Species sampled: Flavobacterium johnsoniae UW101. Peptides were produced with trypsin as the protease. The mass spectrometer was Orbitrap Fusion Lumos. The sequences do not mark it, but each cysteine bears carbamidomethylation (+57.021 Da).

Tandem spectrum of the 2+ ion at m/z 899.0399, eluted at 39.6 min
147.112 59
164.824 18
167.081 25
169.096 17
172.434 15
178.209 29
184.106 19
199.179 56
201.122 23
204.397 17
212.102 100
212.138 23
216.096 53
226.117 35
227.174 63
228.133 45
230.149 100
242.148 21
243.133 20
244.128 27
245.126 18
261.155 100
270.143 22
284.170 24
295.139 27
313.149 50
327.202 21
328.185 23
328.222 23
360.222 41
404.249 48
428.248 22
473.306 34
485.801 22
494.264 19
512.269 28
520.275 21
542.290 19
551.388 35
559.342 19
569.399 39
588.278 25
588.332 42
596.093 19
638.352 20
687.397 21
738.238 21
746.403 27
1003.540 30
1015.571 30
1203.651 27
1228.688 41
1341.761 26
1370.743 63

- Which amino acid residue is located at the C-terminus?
  Lysine, written K.

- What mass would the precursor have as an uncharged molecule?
  The expression (m/z − 1.00728) × 2 evaluates to 1796.065 Da.

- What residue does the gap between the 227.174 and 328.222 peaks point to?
  A residue mass of 101.048, that of threonine (T), matches the observed gap of 101.048.

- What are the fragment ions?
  {"147.11": "y1+", "199.18": "a2+", "227.17": "b2+", "244.13": "y2-NH3+", "261.16": "y2+", "327.20": "LNV internal", "328.19": "LVD internal", "328.22": "b3+", "360.22": "y3+", "428.25": "LNVT internal", "473.31": "y4+", "551.39": "b5-H2O+", "569.40": "b5+", "588.33": "y5+", "687.40": "y6+", "1015.57": "y9+", "1228.69": "y11+", "1341.76": "y12+"}

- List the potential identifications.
  LLTKLNVTNLVDLVNK (99%)

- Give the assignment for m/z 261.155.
  The signal at m/z 261.155 is annotated y2+: the last 2 residues (NK), charge 1+.

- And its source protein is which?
  Two component transcriptional regulator, LuxR family (Fjoh_1791, A5FJ00), residues 187 to 202.